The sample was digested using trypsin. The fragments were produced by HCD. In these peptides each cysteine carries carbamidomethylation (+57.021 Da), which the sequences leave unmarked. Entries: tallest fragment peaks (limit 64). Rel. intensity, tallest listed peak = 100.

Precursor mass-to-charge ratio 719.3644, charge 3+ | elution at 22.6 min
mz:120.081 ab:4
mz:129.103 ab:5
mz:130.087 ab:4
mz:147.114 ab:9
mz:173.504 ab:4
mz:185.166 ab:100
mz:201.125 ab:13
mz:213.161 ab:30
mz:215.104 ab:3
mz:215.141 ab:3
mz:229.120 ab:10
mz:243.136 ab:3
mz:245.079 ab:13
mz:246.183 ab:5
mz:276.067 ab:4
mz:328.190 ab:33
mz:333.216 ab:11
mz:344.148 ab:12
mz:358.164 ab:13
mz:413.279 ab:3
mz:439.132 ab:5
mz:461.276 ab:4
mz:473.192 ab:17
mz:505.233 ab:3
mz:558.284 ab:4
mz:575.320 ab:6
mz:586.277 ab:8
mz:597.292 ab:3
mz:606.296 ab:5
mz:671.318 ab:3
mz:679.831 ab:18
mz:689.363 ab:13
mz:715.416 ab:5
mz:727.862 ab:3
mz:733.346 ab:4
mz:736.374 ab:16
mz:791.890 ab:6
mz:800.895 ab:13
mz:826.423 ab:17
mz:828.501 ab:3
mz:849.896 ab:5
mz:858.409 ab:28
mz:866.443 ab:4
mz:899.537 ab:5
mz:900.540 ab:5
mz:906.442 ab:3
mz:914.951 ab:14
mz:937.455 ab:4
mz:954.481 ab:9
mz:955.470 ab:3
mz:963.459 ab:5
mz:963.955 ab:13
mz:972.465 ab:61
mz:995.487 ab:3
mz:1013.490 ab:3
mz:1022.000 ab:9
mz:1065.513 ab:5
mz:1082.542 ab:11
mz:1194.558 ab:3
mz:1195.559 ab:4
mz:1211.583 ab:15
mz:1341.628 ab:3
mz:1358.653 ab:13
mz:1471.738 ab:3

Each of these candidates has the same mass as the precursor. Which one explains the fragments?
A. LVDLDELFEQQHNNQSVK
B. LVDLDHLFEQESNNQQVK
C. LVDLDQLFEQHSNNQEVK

Option A: LVDLDELFEQQHNNQSVK.

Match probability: 0.99
Explained peaks: 147.114 y1+ +K; 246.183 y2+ +V; 333.216 y3+ +S; 461.276 y4+ +Q; 575.320 y5+ +N; 689.363 y6+ +N; 826.423 y7+ +H; 954.481 y8+ +Q; 1082.542 y9+ +Q; 1211.583 y10+ +E; 606.296 y10++; 1358.653 y11+ +F; 679.831 y11++; 1471.738 y12+ +L; 736.374 y12++; 800.895 y13++ +E; 858.409 y14++ +D; 914.951 y15++ +L; 972.465 y16++ +D; 1022.000 y17++ +V; 213.161 b2+ +LV; 328.190 b3+ +D; 129.103 y1-H2O+; 130.087 y1-NH3+; 937.455 y8-NH3+; 1065.513 y9-NH3+; 1194.558 y10-NH3+; 597.292 y10-H2O++; 1341.628 y11-NH3+; 671.318 y11-NH3++; 727.862 y12-NH3++; 791.890 y13-H2O++; 849.896 y14-NH3++; 906.442 y15-NH3++; 963.459 y16-H2O++; 963.955 y16-NH3++; 1013.490 y17-NH3++; 185.166 a2+; 201.125 int. DL-CO; 215.104 int. VD; 215.141 int. EL-CO; 229.120 int. DL; 243.136 int. EL; 245.079 int. DE; 344.148 int. DLD; 358.164 int. LDE; 473.192 int. DLDE; 505.233 int. DELF; 120.081 imm F; 1195.559 y10-NH3+ isotope